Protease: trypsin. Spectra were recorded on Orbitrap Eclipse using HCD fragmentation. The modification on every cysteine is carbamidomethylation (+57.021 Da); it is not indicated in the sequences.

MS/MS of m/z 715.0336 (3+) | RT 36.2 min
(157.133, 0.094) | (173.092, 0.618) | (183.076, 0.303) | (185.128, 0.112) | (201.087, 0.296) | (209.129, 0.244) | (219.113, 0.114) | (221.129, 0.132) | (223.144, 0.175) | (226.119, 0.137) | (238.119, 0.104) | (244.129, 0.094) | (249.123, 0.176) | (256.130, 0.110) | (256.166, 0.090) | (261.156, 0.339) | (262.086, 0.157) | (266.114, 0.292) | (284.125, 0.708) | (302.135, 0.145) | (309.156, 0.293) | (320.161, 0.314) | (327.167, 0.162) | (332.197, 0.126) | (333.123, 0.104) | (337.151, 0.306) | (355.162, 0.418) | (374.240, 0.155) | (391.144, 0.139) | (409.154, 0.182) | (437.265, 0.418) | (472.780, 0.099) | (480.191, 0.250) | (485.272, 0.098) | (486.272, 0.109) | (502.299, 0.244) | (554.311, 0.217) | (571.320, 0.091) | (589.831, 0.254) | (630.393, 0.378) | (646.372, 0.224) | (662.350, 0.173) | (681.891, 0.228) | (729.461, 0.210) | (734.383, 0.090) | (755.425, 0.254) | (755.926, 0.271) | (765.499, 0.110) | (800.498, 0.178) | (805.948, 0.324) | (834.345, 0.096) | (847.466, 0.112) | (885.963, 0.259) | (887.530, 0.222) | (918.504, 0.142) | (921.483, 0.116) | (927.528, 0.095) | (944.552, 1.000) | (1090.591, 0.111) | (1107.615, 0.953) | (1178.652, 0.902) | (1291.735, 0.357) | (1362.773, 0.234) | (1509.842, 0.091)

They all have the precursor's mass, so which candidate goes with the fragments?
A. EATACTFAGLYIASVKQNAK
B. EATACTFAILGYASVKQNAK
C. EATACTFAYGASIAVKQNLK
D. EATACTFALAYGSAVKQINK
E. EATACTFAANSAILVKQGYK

The answer is EATACTFALAYGSAVKQINK, option D.

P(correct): 0.99
Ion assignments: 944.552 [y9], 1107.615 [y10], 1178.652 [y11], 284.125 [b3-H2O], 173.092 [a2], 355.162 [b4-H2O], 630.393 [y5], 1291.735 [y12], 261.156 [y2], 805.948 [y15²⁺], 320.161 [TFA internal], 183.076 [b2-H2O], 201.087 [b2], 755.926 [y14²⁺ iso1], 885.963 [y16²⁺], 589.831 [y11²⁺], 755.425 [y14²⁺], 480.191 [ACTF internal], 502.299 [y4], 1362.773 [y13], 681.891 [y13²⁺], 646.372 [y12²⁺], 887.530 [y8], 554.311 [y10²⁺], 729.461 [y6], 409.154 [CTF internal], 800.498 [y7], 249.123 [TF internal], 262.086 [CT internal], 374.240 [y3], 302.135 [b3], 391.144 [CTF-H2O internal], 221.129 [TF-CO internal], 332.197 [FAL internal], 921.483 [y17²⁺], 219.113 [FA internal], 185.128 [AL internal], 1090.591 [y10-NH3], 333.123 [TAC internal], 472.780 [y9²⁺], 485.272 [y4-NH3], 834.345 [b8-H2O], 927.528 [y9-NH3], 157.133 [AL-CO internal], 244.129 [y2-NH3], 1509.842 [y14], 256.166 [ALA internal]